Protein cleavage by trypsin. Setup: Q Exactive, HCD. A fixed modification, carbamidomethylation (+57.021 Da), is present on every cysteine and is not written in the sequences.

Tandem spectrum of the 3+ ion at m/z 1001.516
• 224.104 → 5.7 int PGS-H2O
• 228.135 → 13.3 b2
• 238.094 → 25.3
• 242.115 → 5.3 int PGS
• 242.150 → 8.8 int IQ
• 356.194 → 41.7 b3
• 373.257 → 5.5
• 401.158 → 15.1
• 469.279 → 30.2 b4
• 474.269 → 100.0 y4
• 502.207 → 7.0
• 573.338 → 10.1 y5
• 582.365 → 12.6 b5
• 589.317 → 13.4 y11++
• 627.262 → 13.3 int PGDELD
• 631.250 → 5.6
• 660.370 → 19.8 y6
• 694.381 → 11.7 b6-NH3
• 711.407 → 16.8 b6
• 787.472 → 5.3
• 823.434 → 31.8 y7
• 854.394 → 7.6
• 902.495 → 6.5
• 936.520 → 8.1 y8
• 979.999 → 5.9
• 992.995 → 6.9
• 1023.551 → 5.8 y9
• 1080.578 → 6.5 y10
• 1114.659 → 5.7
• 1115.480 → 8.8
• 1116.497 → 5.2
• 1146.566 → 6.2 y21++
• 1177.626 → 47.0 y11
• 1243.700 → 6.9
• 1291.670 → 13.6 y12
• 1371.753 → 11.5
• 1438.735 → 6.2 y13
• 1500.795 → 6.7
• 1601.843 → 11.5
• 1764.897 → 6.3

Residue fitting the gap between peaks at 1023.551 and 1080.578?
The residue matching the gap of 57.027 is glycine (G), residue mass 57.021.

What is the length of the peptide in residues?
Number of residues: 27.

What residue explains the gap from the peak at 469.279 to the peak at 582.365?
The match is leucine or isoleucine (L/I): gap 113.086, residue mass 113.084.

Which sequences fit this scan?
- NIQILEPGDELDLNFNPGSIYSVPTTR, secure

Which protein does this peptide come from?
Uncharacterized protein (NEMVEDRAFT_v1g206996, A7S577), residues 61 to 87.

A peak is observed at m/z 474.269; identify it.
The peak at m/z 474.269 is the ion y4, which here means the last 4 residues (PTTR), charge 1+.

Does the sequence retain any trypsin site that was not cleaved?
It has none.